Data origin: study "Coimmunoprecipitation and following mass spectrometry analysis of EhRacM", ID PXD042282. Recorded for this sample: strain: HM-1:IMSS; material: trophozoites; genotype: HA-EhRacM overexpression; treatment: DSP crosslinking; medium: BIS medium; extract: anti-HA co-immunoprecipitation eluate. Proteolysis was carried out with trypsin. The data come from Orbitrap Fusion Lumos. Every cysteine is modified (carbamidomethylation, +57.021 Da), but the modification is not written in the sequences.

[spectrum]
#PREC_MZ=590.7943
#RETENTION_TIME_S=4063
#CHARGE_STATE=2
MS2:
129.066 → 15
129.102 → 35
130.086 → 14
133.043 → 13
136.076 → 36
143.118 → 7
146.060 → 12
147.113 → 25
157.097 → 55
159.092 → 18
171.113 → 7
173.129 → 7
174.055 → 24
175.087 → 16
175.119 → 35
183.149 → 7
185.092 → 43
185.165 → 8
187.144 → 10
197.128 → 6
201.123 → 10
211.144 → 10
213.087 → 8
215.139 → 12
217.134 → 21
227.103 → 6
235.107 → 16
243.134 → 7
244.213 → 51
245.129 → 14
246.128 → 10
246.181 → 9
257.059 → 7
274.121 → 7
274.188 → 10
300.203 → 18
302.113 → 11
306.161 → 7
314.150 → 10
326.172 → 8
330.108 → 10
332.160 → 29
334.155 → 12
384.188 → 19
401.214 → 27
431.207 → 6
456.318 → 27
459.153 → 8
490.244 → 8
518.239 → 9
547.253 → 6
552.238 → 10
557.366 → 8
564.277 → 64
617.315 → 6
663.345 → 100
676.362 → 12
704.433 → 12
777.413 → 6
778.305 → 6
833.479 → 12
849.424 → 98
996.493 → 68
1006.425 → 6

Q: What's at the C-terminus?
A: Arginine, symbol R.

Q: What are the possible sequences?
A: SPFWVYPER, 99%

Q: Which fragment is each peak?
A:
m/z 175.119: y1
m/z 401.214: y3
m/z 564.277: y4
m/z 663.345: y5
m/z 849.424: y6
m/z 996.493: y7
m/z 185.092: b2
m/z 332.160: b3
m/z 518.239: b4
m/z 384.188: y3-NH3
m/z 547.253: y4-NH3
m/z 314.150: b3-H2O
m/z 157.097: a2
m/z 490.244: a4
m/z 217.134: internal PF-CO
m/z 227.103: internal PE
m/z 245.129: internal PF
m/z 306.161: internal FW-CO
m/z 334.155: internal FW
m/z 431.207: internal PFW
m/z 136.076: Imm-Y
m/z 159.092: Imm-W

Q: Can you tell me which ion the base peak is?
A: The peak at m/z 663.345 is assigned to y5, which represents the last 5 residues (VYPER), charge 1+.